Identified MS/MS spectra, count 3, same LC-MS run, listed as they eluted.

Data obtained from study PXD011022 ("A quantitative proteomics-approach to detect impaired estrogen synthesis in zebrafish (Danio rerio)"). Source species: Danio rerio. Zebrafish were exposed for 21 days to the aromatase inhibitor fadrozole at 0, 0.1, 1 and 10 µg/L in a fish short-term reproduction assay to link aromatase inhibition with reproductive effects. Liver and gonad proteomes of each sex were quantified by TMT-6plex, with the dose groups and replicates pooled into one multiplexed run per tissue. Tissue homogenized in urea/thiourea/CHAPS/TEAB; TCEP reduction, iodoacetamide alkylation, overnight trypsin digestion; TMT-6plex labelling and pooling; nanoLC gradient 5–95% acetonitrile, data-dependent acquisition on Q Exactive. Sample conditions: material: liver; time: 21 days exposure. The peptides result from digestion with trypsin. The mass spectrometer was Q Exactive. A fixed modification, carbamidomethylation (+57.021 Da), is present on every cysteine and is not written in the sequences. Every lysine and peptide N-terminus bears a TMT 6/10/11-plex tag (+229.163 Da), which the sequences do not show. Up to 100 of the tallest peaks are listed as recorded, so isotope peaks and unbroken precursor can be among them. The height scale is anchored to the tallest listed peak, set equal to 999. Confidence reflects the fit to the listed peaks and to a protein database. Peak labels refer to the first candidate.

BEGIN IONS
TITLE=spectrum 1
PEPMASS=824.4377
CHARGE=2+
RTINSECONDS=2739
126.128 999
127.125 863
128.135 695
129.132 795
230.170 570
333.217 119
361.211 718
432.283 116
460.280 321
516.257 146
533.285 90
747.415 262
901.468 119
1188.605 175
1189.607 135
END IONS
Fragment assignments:
126.128	reporter
127.125	reporter
128.135	reporter
129.132	reporter
230.170	cleaved tag
333.217	a1
361.211	b1
432.283	a2
460.280	b2
516.257	y5-NH3
533.285	y5
747.415	y7
901.468	b6
1188.605	y11
1189.607	y11 iso1
Best hit: MVPTQDLTPGGFR
Est. probability: 0.90
Precursor mass error: -2.7 ppm
From protein: Cytochrome c oxidase subunit 2 (mt-co2, Q9MIY7)
Observed mass: 1646.861 Da

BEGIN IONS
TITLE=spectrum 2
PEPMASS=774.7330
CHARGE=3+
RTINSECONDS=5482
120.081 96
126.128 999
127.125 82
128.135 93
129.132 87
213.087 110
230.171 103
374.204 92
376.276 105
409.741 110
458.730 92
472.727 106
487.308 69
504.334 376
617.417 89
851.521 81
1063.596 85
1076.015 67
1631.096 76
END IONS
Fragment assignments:
120.081	Imm-F
126.128	reporter
127.125	reporter
128.135	reporter
129.132	reporter
230.171	cleaved tag
376.276	y1
487.308	y2-NH3
504.334	y2
617.417	y3
851.521	y5
Best hit: TGCAFEMFPLSSFIQK picked at isotope +1
Est. probability: 0.85
From protein: Alpha-2-macroglobulin-like protein 1 isoform X1 (a2m2b, A0A8N7T6S1)
Observed mass: 2321.177 Da (M+1 peak)

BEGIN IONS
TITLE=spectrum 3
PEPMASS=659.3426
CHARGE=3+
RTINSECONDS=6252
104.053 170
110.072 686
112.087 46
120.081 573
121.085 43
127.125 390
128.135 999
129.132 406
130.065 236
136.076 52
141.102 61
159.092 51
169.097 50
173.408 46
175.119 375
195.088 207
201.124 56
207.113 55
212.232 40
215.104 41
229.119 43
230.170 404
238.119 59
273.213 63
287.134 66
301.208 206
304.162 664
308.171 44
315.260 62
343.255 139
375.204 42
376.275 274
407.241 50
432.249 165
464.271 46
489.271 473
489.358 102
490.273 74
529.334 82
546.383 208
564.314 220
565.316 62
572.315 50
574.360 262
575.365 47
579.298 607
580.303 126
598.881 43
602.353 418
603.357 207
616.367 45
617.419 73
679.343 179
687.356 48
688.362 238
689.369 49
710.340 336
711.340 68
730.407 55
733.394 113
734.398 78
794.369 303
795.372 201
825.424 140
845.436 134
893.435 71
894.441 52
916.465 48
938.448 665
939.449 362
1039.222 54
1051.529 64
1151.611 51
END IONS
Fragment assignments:
104.053	Imm-M
110.072	Imm-H
112.087	Imm-R-NH3
127.125	reporter
128.135	reporter
129.132	reporter
136.076	Imm-Y
175.119	y1
195.088	int. HG
201.124	int. LD-CO
215.104	int. VD
229.119	int. LD
230.170	cleaved tag
273.213	a1
287.134	y2-NH3
301.208	b1
304.162	y2
308.171	int. HGI
407.241	int. IVHG
464.271	b2
579.298	b3
580.303	b3 iso1
688.362	y6
689.369	y6 iso1
710.340	b4
711.340	b4 iso1
825.424	y7
938.448	b6
939.449	b6 iso1
1051.529	b7
Best hit: AYDMLDIVHGIVDER picked at isotope +1
Est. probability: 0.99
From protein: Propionyl-CoA carboxylase beta chain, mitochondrial (pccb, Q6NWC8)
Observed mass: 1975.006 Da (M+1 peak)